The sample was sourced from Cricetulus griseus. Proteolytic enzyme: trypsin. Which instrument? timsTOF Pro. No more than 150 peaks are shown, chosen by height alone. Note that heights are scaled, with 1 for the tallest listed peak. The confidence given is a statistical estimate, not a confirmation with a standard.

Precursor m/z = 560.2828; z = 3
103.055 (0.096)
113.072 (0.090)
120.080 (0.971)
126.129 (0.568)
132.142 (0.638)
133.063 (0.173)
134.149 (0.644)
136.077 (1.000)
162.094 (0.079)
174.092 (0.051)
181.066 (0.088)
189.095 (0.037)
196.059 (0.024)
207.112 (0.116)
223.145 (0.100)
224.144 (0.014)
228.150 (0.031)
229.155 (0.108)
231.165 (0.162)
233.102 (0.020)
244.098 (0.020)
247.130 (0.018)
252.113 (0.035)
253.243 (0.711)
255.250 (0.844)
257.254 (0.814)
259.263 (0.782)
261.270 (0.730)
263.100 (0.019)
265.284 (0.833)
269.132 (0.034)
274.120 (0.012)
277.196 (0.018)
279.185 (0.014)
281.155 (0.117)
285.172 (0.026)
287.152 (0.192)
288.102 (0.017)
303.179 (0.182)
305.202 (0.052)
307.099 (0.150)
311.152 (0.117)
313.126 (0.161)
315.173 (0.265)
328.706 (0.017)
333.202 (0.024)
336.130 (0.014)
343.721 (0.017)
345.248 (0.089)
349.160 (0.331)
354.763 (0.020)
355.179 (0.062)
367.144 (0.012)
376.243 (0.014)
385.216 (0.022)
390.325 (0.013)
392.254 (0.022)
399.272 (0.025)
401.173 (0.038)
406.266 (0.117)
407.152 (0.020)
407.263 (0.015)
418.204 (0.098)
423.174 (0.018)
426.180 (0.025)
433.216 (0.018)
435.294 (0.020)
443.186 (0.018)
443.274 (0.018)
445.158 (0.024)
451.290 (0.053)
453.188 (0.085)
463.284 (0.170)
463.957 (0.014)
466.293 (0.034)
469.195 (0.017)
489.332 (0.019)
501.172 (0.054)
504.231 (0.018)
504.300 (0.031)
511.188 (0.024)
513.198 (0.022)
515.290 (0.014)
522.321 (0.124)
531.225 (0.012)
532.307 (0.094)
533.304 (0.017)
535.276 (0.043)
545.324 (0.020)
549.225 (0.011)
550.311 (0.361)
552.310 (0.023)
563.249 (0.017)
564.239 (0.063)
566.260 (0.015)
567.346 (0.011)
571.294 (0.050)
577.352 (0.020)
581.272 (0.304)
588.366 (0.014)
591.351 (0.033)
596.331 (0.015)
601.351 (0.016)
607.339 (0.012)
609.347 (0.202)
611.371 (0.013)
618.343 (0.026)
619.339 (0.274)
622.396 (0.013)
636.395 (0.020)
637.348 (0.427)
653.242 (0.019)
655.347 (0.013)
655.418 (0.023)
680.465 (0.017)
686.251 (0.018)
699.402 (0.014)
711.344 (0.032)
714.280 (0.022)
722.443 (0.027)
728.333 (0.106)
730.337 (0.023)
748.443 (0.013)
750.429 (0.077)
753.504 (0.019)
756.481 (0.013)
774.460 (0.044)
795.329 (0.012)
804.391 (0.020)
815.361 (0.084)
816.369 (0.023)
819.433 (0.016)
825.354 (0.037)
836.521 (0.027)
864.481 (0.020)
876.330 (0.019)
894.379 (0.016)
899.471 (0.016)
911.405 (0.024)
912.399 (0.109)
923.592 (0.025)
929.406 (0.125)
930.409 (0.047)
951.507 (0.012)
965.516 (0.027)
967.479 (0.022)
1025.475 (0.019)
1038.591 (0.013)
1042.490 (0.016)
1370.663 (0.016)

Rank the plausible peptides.
1. (tmtpro)-TGSSLNSFYDQR (very high, 99%)

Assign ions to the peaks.
136.077  Imm-Y
120.080  Imm-F
134.149  reporter ion
132.142  reporter ion
126.129  reporter ion
637.348  b4
550.311  b3
581.272  y4
619.339  b4-H2O
303.179  y2
463.284  b2
929.406  y7
522.321  a3
406.266  b1
912.399  y7-NH3
728.333  y5
418.204  y3
532.307  b3-H2O
815.361  y6
750.429  b5
564.239  y4-NH3
930.409  y7 13C
401.173  y3-NH3
911.405  y7-H2O
816.369  y6 13C
513.198  internal SFYD
864.481  b6
435.294  a2
1025.475  y8-NH3
563.249  y4-H2O
1042.490  y8
951.507  b7

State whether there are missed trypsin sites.
Zero missed sites.

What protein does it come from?
E3 SUMO-protein ligase RanBP2 (Ranbp2, A0A8C2QC64), residues 585 to 596 (not unique: other genes encoding it, 1).